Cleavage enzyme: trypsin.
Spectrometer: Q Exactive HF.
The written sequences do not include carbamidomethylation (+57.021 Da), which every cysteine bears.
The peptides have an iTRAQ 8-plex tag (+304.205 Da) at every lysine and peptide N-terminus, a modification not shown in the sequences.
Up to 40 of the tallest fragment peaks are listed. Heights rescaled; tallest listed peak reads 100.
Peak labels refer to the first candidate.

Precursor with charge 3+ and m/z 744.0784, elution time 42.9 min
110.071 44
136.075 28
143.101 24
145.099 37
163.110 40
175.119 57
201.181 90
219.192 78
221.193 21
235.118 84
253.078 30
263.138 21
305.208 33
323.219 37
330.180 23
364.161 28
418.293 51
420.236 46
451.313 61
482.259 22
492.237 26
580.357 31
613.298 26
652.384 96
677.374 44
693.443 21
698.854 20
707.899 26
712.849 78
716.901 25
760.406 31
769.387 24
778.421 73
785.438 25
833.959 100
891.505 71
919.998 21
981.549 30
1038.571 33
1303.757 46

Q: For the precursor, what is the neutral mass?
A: It is 2229.213 Da, since (m/z − 1.00728) × 3 gives that value.

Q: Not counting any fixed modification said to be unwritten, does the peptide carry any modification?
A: No, none.

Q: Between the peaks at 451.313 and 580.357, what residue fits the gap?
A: The match is glutamate (E): gap 129.044, residue mass 129.043.

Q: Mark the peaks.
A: 451.313 (y1) | 580.357 (y2) | 693.443 (y3) | 420.236 (b1) | 492.237 (b5++) | 613.298 (b7++) | 712.849 (b9++) | 769.387 (b10++) | 136.075 (immonium Y) | 305.208 (tag ion)

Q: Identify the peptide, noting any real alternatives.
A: DYREDLEAQLLEK (confidence 99%)

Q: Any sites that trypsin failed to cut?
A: n = 1; after R3.

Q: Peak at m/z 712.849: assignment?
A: The ion b9++ gives the peak at m/z 712.849; it corresponds to the first 9 residues (DYREDLEAQ), charge 2+.

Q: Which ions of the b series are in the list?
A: b1, b5, b7, b9 and b10.

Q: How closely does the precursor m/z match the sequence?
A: The computed m/z is 744.0774; the error is therefore +1.4 ppm.